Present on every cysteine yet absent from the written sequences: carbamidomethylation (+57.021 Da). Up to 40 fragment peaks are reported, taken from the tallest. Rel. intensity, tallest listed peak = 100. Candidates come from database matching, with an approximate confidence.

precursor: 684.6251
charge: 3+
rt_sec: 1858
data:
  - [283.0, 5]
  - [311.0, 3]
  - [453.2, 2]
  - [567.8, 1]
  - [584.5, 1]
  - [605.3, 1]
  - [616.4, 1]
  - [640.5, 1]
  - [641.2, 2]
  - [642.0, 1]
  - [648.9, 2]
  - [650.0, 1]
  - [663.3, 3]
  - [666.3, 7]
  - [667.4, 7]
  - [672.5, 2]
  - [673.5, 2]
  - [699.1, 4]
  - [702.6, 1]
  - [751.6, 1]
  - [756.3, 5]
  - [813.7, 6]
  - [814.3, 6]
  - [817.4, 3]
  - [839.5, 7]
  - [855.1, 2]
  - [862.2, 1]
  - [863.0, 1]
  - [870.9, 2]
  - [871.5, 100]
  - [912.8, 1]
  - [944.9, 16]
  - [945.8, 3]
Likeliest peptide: YFDDDDM[+15.9949]WNRAEAM[+15.9949]LK
Estimated probability: 0.90
Close rivals: none
PTMs: oxidation on M7 and oxidation on M14; Formula: C88H126N22O31S2; Calculated monoisotopic mass: 2050.8401 Da; From protein: Threonine--tRNA ligase (thrS, A0A2T5IQX5); Organism: Trichococcus patagoniensis; Precursor neutral mass: 2050.853 Da; Order not shown by the fragments: Y1-F2, M7-K16
Fragment annotation:
ion	m/z
y14++	871.5
y13++	813.7
y12++	756.3
a2	283.0
y11++	699.1
y7-NH3	817.4
b2	311.0
y10++	641.2

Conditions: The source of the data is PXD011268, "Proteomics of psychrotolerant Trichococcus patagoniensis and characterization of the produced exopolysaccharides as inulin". Taxon: Trichococcus patagoniensis. Recorded for this sample: strain: DSM 18806T; material: cells; treatment: growth at 0 °C; extract: French press lysate, in-gel tryptic digest; fraction: gel slice b. The digestion used trypsin. Spectra from LTQ Orbitrap, fragmentation method CID. Fragment tolerance: 0.5 m/z.